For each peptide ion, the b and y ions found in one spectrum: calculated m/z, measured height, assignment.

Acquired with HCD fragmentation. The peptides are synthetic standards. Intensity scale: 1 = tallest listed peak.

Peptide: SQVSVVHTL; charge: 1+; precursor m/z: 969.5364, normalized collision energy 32
mz 216.098 intensity 0.56 b2
mz 315.166 intensity 0.36 b3
mz 370.208 intensity 1.00 y3
mz 402.198 intensity 0.42 b4
mz 469.277 intensity 0.34 y4
mz 501.267 intensity 0.24 b5
mz 737.394 intensity 0.50 b7
mz 838.442 intensity 0.43 b8

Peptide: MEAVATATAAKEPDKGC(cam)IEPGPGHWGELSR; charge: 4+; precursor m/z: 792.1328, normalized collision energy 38
mz 175.119 intensity 0.14 y1
mz 261.090 intensity 1.00 b2
mz 262.151 intensity 0.05 y2
mz 332.127 intensity 0.79 b3
mz 375.235 intensity 0.13 y3
mz 398.200 intensity 0.13 y11 3+
mz 431.196 intensity 0.04 b4
mz 442.722 intensity 0.09 y7 2+
mz 471.233 intensity 0.04 y8 2+
mz 502.233 intensity 0.01 b5
mz 504.278 intensity 0.04 y4
mz 519.759 intensity 0.12 y9 2+
mz 548.270 intensity 0.12 y10 2+
mz 561.299 intensity 0.27 y5
mz 587.792 intensity 0.03 b12 2+
mz 596.797 intensity 0.27 y11 2+
mz 632.300 intensity 0.04 y17 3+
mz 747.378 intensity 0.29 y6
mz 826.386 intensity 0.01 y15 2+
mz 884.437 intensity 0.10 y7
mz 890.433 intensity 0.03 y16 2+
mz 941.459 intensity 0.07 y8
mz 996.473 intensity 0.06 y18 2+
mz 1038.512 intensity 0.11 y9
mz 1095.533 intensity 0.10 y10
mz 1174.577 intensity 0.03 b12
mz 1192.586 intensity 0.52 y11
mz 1321.628 intensity 0.08 y12
mz 1434.712 intensity 0.03 y13
mz 1651.765 intensity 0.03 y15

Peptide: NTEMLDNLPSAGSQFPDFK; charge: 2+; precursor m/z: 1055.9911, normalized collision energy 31
mz 147.113 intensity 0.06 y1
mz 216.098 intensity 0.38 b2
mz 294.181 intensity 0.17 y2
mz 345.140 intensity 0.21 b3
mz 409.208 intensity 0.03 y3
mz 476.181 intensity 0.11 b4
mz 506.261 intensity 0.45 y4
mz 589.265 intensity 0.04 b5
mz 647.327 intensity 0.07 y12 2+
mz 653.329 intensity 0.19 y5
mz 704.292 intensity 0.06 b6
mz 781.388 intensity 0.03 y6
mz 818.335 intensity 0.03 b7
mz 868.420 intensity 0.07 y7
mz 925.441 intensity 0.17 y8
mz 931.419 intensity 0.14 b8
mz 996.479 intensity 0.07 y9
mz 1083.510 intensity 0.03 y10
mz 1180.563 intensity 1.00 y11
mz 1293.647 intensity 0.09 y12
mz 1407.690 intensity 0.03 y13
mz 1522.717 intensity 0.07 y14

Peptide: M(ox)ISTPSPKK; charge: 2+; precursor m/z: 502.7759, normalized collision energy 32
mz 147.113 intensity 0.10 y1
mz 261.127 intensity 0.31 b2
mz 275.208 intensity 0.03 y2
mz 278.676 intensity 0.02 y5 2+
mz 348.159 intensity 0.09 b3
mz 372.261 intensity 0.20 y3
mz 372.716 intensity 0.01 y7 2+
mz 429.258 intensity 0.01 y8 2+
mz 449.206 intensity 0.02 b4
mz 459.293 intensity 0.04 y4
mz 556.345 intensity 0.38 y5
mz 633.291 intensity 0.01 b6
mz 657.393 intensity 0.17 y6
mz 744.425 intensity 1.00 y7
mz 857.509 intensity 0.10 y8

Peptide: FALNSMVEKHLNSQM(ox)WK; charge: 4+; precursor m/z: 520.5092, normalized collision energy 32
mz 147.113 intensity 0.20 y1
mz 219.113 intensity 0.83 b2
mz 332.197 intensity 0.08 b3
mz 333.192 intensity 0.29 y2
mz 424.225 intensity 0.05 b11 3+
mz 461.726 intensity 0.04 y7 2+
mz 472.575 intensity 0.04 y11 3+
mz 480.228 intensity 0.18 y3
mz 516.255 intensity 0.09 y12 3+
mz 530.256 intensity 0.37 y8 2+
mz 533.272 intensity 0.20 b5
mz 533.936 intensity 0.03 b14 3+
mz 545.266 intensity 0.14 y13 3+
mz 583.280 intensity 0.27 y14 3+
mz 594.303 intensity 0.36 y9 2+
mz 608.286 intensity 0.08 y4
mz 620.975 intensity 0.27 y15 3+
mz 644.654 intensity 0.20 y16 3+
mz 658.824 intensity 0.48 y10 2+
mz 664.312 intensity 0.04 b6
mz 695.318 intensity 0.25 y5
mz 708.359 intensity 1.00 y11 2+
mz 773.879 intensity 0.40 y12 2+
mz 809.361 intensity 0.58 y6
mz 817.395 intensity 0.85 y13 2+
mz 874.416 intensity 0.80 y14 2+
mz 922.445 intensity 0.31 y7
mz 1059.504 intensity 0.31 y8
mz 1187.599 intensity 0.04 y9
mz 1316.642 intensity 0.04 y10
mz 1415.710 intensity 0.03 y11

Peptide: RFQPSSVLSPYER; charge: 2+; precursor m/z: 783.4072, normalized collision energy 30
mz 175.119 intensity 1.00 y1
mz 304.177 intensity 0.03 b2
mz 432.235 intensity 0.11 y7 2+
mz 432.235 intensity 0.11 b3
mz 564.278 intensity 0.12 y4
mz 567.793 intensity 0.05 y10 2+
mz 651.310 intensity 0.10 y5
mz 703.352 intensity 0.04 b6
mz 764.394 intensity 0.09 y6
mz 802.421 intensity 0.14 b7
mz 915.505 intensity 0.17 b8
mz 1002.537 intensity 0.42 b9
mz 1134.579 intensity 0.24 y10
mz 1262.638 intensity 0.13 y11
mz 1262.653 intensity 0.13 b11
mz 1391.695 intensity 0.38 b12
mz 1409.706 intensity 0.20 y12

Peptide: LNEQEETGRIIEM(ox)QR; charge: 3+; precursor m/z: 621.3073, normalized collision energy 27
mz 175.119 intensity 0.01 y1
mz 228.134 intensity 0.26 b2
mz 303.178 intensity 0.01 y2
mz 346.673 intensity 0.01 y5 2+
mz 357.177 intensity 0.12 b3
mz 481.266 intensity 0.01 y7 2+
mz 485.235 intensity 0.02 b4
mz 509.777 intensity 0.07 y8 2+
mz 529.249 intensity 0.02 b9 2+
mz 560.301 intensity 0.16 y9 2+
mz 579.255 intensity 0.06 y4
mz 585.791 intensity 0.01 b10 2+
mz 614.278 intensity 0.01 b5
mz 624.822 intensity 0.30 y10 2+
mz 642.333 intensity 0.01 b11 2+
mz 689.343 intensity 0.53 y11 2+
mz 692.340 intensity 0.04 y5
mz 753.372 intensity 0.46 y12 2+
mz 805.424 intensity 0.01 y6
mz 817.894 intensity 1.00 y13 2+
mz 874.915 intensity 0.51 y14 2+
mz 1057.491 intensity 0.01 b9

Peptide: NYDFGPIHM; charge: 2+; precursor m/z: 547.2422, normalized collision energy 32
mz 150.058 intensity 0.04 y1
mz 249.131 intensity 0.02 y4 2+
mz 278.114 intensity 0.43 b2
mz 287.117 intensity 1.00 y2
mz 351.176 intensity 0.03 y6 2+
mz 393.140 intensity 0.24 b3
mz 400.201 intensity 0.04 y3
mz 497.254 intensity 0.24 y4
mz 554.276 intensity 0.61 y5
mz 701.344 intensity 0.91 y6
mz 816.371 intensity 0.94 y7
mz 979.434 intensity 0.05 y8

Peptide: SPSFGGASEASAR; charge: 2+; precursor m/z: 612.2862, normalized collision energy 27
mz 175.119 intensity 0.02 y1
mz 185.092 intensity 0.28 b2
mz 246.156 intensity 0.02 y2
mz 272.124 intensity 0.19 b3
mz 333.188 intensity 0.04 y3
mz 403.194 intensity 0.01 y9 2+
mz 404.225 intensity 0.08 y4
mz 419.193 intensity 0.09 b4
mz 476.214 intensity 0.07 b5
mz 476.728 intensity 0.05 y10 2+
mz 520.244 intensity 0.07 y11 2+
mz 533.268 intensity 0.06 y5
mz 568.770 intensity 0.44 y12 2+
mz 604.273 intensity 0.06 b7
mz 620.300 intensity 0.25 y6
mz 691.337 intensity 0.12 y7
mz 748.358 intensity 0.31 y8
mz 805.380 intensity 1.00 y9
mz 820.347 intensity 0.02 b9
mz 891.384 intensity 0.01 b10
mz 952.448 intensity 0.33 y10
mz 978.416 intensity 0.01 b11
mz 1039.480 intensity 0.36 y11
mz 1049.453 intensity 0.01 b12
mz 1136.533 intensity 0.01 y12

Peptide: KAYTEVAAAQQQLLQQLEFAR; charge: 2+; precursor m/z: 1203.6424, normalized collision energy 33
mz 175.119 intensity 0.30 y1
mz 200.139 intensity 0.08 b2
mz 246.156 intensity 0.18 y2
mz 363.203 intensity 0.16 b3
mz 393.224 intensity 0.43 y3
mz 464.250 intensity 0.09 b4
mz 522.267 intensity 0.29 y4
mz 593.293 intensity 0.39 b5
mz 635.351 intensity 0.26 y5
mz 692.361 intensity 0.60 b6
mz 763.398 intensity 1.00 b7
mz 763.410 intensity 1.00 y6
mz 834.436 intensity 0.54 b8
mz 891.468 intensity 0.50 y7
mz 905.473 intensity 0.40 b9
mz 1004.552 intensity 0.45 y8
mz 1033.531 intensity 0.16 b10
mz 1117.636 intensity 0.30 y9
mz 1139.595 intensity 0.10 y20 2+
mz 1161.590 intensity 0.06 b11
mz 1245.695 intensity 0.32 y10
mz 1373.754 intensity 0.28 y11
mz 1501.812 intensity 0.28 y12
mz 1572.849 intensity 0.16 y13
mz 1643.875 intensity 0.12 b15
mz 1643.886 intensity 0.12 y14

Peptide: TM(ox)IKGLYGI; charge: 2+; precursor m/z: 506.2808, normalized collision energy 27
mz 132.102 intensity 0.45 y1
mz 189.123 intensity 1.00 y2
mz 249.090 intensity 0.52 b2
mz 330.691 intensity 0.01 b6 2+
mz 352.187 intensity 0.24 y3
mz 362.174 intensity 0.14 b3
mz 412.223 intensity 0.05 b7 2+
mz 440.733 intensity 0.08 b8 2+
mz 455.757 intensity 0.04 y8 2+
mz 465.271 intensity 0.06 y4
mz 490.269 intensity 0.07 b4
mz 522.292 intensity 0.02 y5
mz 547.291 intensity 0.07 b5
mz 650.387 intensity 0.24 y6
mz 660.375 intensity 0.43 b6
mz 763.471 intensity 0.67 y7
mz 823.438 intensity 0.49 b7
mz 880.460 intensity 0.42 b8
mz 910.507 intensity 0.05 y8

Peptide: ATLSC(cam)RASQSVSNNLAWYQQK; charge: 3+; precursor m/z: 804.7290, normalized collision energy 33
mz 147.113 intensity 0.23 y1
mz 173.092 intensity 0.31 b2
mz 275.171 intensity 0.32 y2
mz 403.230 intensity 0.28 y3
mz 531.753 intensity 0.08 b10 2+
mz 566.293 intensity 0.97 y4
mz 624.804 intensity 0.06 b12 2+
mz 681.825 intensity 0.08 b13 2+
mz 689.340 intensity 0.14 b6
mz 738.847 intensity 0.20 b14 2+
mz 752.373 intensity 0.90 y5
mz 760.377 intensity 0.20 b7
mz 795.389 intensity 0.11 b15 2+
mz 823.410 intensity 1.00 y6
mz 847.409 intensity 0.22 b8
mz 936.494 intensity 0.27 y7
mz 975.468 intensity 0.34 b9
mz 1020.489 intensity 0.06 y17 2+
mz 1050.537 intensity 0.11 y8
mz 1062.500 intensity 0.46 b10
mz 1064.005 intensity 0.09 y18 2+
mz 1069.508 intensity 0.06 b19 2+
mz 1161.568 intensity 0.41 b11
mz 1164.580 intensity 0.08 y9
mz 1248.600 intensity 0.10 b12
mz 1251.612 intensity 0.25 y10
mz 1362.643 intensity 0.08 b13
mz 1476.686 intensity 0.06 b14

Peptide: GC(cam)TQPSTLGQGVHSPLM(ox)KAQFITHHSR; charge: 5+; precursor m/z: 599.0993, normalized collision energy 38
mz 175.119 intensity 0.74 y1
mz 218.059 intensity 0.92 b2
mz 262.151 intensity 0.26 y2
mz 268.638 intensity 0.13 y4 2+
mz 319.107 intensity 0.21 b3
mz 319.162 intensity 0.09 y5 2+
mz 399.210 intensity 0.69 y3
mz 449.238 intensity 0.17 y7 2+
mz 536.269 intensity 0.56 y4
mz 548.786 intensity 0.17 y9 2+
mz 556.959 intensity 0.11 y14 3+
mz 612.833 intensity 0.26 y10 2+
mz 637.316 intensity 1.00 y5
mz 686.351 intensity 0.22 y11 2+
mz 716.369 intensity 0.17 y19 3+
mz 750.401 intensity 0.63 y6
mz 791.420 intensity 0.30 y13 2+
mz 834.936 intensity 0.17 y14 2+
mz 897.469 intensity 0.65 y7
mz 903.465 intensity 0.13 y15 2+
mz 1025.528 intensity 0.43 y8
mz 1096.565 intensity 0.50 y9
mz 1224.632 intensity 0.11 y22 2+
mz 1224.660 intensity 0.11 y10

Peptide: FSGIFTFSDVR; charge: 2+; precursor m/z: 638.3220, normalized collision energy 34
mz 175.119 intensity 0.12 y1
mz 235.108 intensity 0.20 b2
mz 274.187 intensity 0.71 y2
mz 292.129 intensity 0.29 b3
mz 389.214 intensity 0.03 y3
mz 405.213 intensity 0.08 b4
mz 436.219 intensity 0.01 y7 2+
mz 476.246 intensity 0.09 y4
mz 552.282 intensity 0.01 b5
mz 623.315 intensity 0.24 y5
mz 653.329 intensity 0.01 b6
mz 724.362 intensity 0.45 y6
mz 871.431 intensity 1.00 y7
mz 984.515 intensity 0.06 y8
mz 1041.536 intensity 0.27 y9
mz 1128.568 intensity 0.11 y10